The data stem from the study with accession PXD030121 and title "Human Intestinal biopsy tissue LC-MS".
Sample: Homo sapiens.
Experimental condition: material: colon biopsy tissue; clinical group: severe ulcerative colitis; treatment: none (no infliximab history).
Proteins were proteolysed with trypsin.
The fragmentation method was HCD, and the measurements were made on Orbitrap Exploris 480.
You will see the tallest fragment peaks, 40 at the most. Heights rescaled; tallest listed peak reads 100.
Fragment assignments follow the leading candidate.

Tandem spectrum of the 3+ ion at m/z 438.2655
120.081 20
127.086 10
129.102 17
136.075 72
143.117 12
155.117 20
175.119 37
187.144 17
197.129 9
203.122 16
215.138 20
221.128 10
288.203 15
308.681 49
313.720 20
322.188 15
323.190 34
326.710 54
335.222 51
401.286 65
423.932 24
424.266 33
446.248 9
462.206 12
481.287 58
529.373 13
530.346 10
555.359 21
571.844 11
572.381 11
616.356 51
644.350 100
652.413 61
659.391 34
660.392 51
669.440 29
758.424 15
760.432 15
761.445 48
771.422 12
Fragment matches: {"immonium Y": 136.075, "a2": 143.117, "y1": 175.119, "y2": 288.203, "y5-17^2": 326.710, "y5^2": 335.222, "y3": 401.286, "b4": 424.266, "b5": 481.287, "y4-17": 555.359, "y9^2": 571.844, "y4": 572.381, "a6": 616.356, "b6": 644.350, "y5-17": 652.413, "y5": 669.440}
Candidate sequences:
* AVRPGYPK(carb)LIR (0.90)
Molecular formula: C60H101N19O14
Calculated monoisotopic mass: 1311.7775 Da
Explained intensity: 58%
Bonds covered: 8 of 10
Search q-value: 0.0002
Protein match: Vitronectin (VTN, P04004)
Protein positions: 187-197
Taxon: Homo sapiens
Order taken from the database: A1-V2, R3-P4